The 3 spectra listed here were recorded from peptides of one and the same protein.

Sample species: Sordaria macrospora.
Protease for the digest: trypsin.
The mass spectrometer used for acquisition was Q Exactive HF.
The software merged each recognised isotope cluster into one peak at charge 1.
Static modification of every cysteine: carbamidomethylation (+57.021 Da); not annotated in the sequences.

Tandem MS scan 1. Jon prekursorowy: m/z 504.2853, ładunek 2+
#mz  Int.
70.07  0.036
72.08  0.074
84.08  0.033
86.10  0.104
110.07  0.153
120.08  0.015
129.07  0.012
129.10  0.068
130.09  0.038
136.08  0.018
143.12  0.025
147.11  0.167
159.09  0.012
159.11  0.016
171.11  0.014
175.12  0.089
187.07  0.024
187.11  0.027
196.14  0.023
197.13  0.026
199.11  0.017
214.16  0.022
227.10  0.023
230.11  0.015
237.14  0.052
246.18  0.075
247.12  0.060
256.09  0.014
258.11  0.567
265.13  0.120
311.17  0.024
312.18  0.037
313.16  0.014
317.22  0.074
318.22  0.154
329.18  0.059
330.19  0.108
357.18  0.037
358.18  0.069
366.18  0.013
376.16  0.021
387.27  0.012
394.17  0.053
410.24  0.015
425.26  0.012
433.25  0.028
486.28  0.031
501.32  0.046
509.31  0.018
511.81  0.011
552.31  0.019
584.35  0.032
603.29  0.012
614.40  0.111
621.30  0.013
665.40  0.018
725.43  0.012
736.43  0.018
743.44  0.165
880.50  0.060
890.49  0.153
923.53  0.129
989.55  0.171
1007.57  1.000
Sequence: (+27.99)-VHELNVIR (90%)
Peak annotations: [(175.12, "y1"), (387.27, "y3"), (501.32, "y4"), (614.40, "y5"), (743.44, "y6"), (880.50, "y7"), (265.13, "b2"), (394.17, "b3"), (621.30, "b5"), (725.43, "y6-H2O"), (247.12, "b2-H2O"), (376.16, "b3-H2O"), (603.29, "b5-H2O"), (237.14, "a2"), (366.18, "a3"), (1007.57, "prec"), (357.18, "int(ELN)"), (72.08, "immonium V"), (86.10, "immonium L/I"), (110.07, "immonium H")]

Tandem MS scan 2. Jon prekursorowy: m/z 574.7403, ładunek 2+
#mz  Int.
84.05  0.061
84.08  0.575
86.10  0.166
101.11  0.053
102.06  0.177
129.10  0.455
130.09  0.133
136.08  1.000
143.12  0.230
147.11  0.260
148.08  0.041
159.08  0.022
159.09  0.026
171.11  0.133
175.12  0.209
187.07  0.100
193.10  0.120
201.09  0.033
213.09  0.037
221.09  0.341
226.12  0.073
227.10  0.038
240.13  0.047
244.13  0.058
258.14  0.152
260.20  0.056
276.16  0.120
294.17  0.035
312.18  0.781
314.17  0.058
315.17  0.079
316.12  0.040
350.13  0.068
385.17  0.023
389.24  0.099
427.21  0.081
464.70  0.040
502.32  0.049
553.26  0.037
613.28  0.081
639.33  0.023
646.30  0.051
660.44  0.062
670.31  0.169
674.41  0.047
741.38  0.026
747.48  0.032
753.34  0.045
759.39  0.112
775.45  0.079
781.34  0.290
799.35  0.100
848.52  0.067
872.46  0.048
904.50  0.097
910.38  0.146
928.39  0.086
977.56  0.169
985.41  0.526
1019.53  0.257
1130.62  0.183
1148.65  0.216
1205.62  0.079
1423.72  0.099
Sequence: YGET(+27.99)GWDHR (90%)
Peak annotations: [(175.12, "y1"), (312.18, "y2"), (427.21, "y3"), (613.28, "y4"), (670.31, "y5"), (799.35, "y6"), (928.39, "y7"), (464.70, "y7^2"), (985.41, "y8"), (221.09, "b2"), (350.13, "b3"), (294.17, "y2-H2O"), (781.34, "y6-H2O"), (910.38, "y7-H2O"), (193.10, "a2"), (159.08, "int(GE-CO)"), (187.07, "int(GE)"), (316.12, "int(GET(+27.99))"), (84.05, "immonium E-H2O"), (102.06, "immonium E"), (136.08, "immonium Y"), (159.09, "immonium W")]

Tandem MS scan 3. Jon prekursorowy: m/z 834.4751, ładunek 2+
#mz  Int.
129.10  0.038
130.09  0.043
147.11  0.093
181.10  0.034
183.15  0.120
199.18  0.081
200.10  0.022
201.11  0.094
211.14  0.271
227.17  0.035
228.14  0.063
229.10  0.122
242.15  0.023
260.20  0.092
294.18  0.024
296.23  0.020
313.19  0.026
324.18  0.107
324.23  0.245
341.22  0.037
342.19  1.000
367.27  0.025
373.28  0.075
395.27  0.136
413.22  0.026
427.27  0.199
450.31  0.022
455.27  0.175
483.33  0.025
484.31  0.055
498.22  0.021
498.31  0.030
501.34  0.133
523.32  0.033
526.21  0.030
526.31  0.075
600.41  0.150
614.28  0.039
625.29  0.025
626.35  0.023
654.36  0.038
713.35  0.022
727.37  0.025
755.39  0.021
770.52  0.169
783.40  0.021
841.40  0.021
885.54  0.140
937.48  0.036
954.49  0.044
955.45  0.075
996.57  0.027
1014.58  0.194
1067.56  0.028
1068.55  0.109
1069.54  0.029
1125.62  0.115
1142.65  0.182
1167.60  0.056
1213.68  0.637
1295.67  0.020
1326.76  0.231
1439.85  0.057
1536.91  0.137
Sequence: MPLIAQEDGIVQLIK (99%)
Peak annotations: [(147.11, "y1"), (260.20, "y2"), (373.28, "y3"), (501.34, "y4"), (600.41, "y5"), (770.52, "y7"), (885.54, "y8"), (1014.58, "y9"), (1142.65, "y10"), (1213.68, "y11"), (1326.76, "y12"), (1439.85, "y13"), (1536.91, "y14"), (229.10, "b2"), (342.19, "b3"), (455.27, "b4"), (526.31, "b5"), (654.36, "b6"), (783.40, "b7"), (955.45, "b9"), (1068.55, "b10"), (1167.60, "b11"), (1295.67, "b12"), (129.10, "y1-H2O"), (130.09, "y1-NH3"), (483.33, "y4-H2O"), (484.31, "y4-NH3"), (996.57, "y9-H2O"), (1125.62, "y10-NH3"), (324.18, "b3-H2O"), (201.11, "a2"), (427.27, "a4"), (498.31, "a5"), (183.15, "int(PL-CO)"), (199.18, "int(LI-CO)"), (200.10, "int(AQ)"), (211.14, "int(PL)"), (227.17, "int(LI)"), (228.14, "int(VQ)"), (242.15, "int(QL)"), (313.19, "int(IAQ)"), (324.23, "int(PLI)"), (341.22, "int(IVQ)"), (395.27, "int(PLIA)"), (523.32, "int(PLIAQ)")]

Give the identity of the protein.
Biotin carboxylase (SMACR_09567, A0A8S8ZG96).